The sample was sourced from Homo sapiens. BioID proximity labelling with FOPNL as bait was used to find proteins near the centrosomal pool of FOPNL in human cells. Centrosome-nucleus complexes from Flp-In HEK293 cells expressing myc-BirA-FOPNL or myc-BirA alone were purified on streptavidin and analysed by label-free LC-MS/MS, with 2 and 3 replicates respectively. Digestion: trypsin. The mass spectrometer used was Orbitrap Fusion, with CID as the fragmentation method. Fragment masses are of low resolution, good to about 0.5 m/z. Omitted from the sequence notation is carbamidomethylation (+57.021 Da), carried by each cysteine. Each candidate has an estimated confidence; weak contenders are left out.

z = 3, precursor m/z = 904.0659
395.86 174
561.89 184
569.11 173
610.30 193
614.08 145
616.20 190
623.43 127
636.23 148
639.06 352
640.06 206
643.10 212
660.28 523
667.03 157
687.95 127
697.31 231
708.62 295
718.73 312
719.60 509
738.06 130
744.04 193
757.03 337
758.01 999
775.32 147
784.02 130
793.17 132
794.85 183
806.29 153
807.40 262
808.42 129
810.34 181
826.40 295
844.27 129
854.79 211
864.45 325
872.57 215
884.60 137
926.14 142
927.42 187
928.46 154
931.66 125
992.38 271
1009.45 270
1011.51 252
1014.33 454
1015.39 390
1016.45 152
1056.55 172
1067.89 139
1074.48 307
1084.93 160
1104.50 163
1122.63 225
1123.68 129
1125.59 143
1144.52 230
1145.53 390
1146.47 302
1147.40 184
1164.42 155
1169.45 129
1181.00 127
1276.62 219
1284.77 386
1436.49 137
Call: LFASDM(+15.99)QSLIENAEMSTESYDQGK (prob. 90%)
PTMs: oxidation on M6 | Molecular formula: C113H176N28O45S2 | Matched intensity: 22% | Bond coverage: 9 of 23 | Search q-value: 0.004 | Protein: Nucleolar GTP-binding protein 2 (GNL2, Q13823) | Residues: 155-178 | Neutral mass: 2709.176 Da | Termini: one end was not made by the enzyme | Residues whose order the peaks leave open: L1-L9, E11-A13, Y20-K24
Peak assignments: 1014.33 y9, 1145.53 y10, 718.73 b13++, 826.40 y7, 1009.45 b9, 697.31 y6, 1122.63 b10, 610.30 y5, 927.42 y8, 794.85 y14++, 1104.50 b10-H2O, 1123.68 b10 M+1, 1181.00 b21-H2O++ or y21-H2O++